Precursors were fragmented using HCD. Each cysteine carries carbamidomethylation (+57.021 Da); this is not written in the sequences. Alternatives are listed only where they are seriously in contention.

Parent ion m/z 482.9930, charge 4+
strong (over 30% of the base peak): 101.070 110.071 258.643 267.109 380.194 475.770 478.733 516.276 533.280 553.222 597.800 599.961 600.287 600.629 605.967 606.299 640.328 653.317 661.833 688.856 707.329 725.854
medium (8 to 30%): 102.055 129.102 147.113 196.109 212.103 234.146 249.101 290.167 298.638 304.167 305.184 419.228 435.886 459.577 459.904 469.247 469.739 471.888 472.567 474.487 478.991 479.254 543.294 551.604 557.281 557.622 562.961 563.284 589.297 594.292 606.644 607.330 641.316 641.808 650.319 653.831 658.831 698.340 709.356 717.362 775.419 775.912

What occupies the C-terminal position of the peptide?
K, lysine.

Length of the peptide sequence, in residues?
Number of residues: 15.

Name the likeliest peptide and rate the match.
- LEHVQQEDEHQRPRK (prob. 90%)

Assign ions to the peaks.
101.07 (imm. Q) | 102.06 (imm. E) | 110.07 (imm. H) | 129.10 (y1-H2O) | 147.11 (y1) | 304.17 (b5++) | 380.19 (b3) | 475.77 (y7++) | 478.73 (parent-NH3++++) | 479.25 (b4) | 533.28 (y8++) | 562.96 (y13+++) | 589.30 (y9-NH3++) | 597.80 (y9++) | 605.97 (y14+++) | 606.30 (y14+++ 13C) | 607.33 (b5) | 653.32 (y10-NH3++) | 661.83 (y10++) | 717.36 (b6-H2O) | 725.85 (y11++)

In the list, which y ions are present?
y1, y7, y8, y9, y10, y11, y13 and y14.

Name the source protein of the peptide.
Intersectin-1 (ITSN1, Q15811), residues 661 to 675.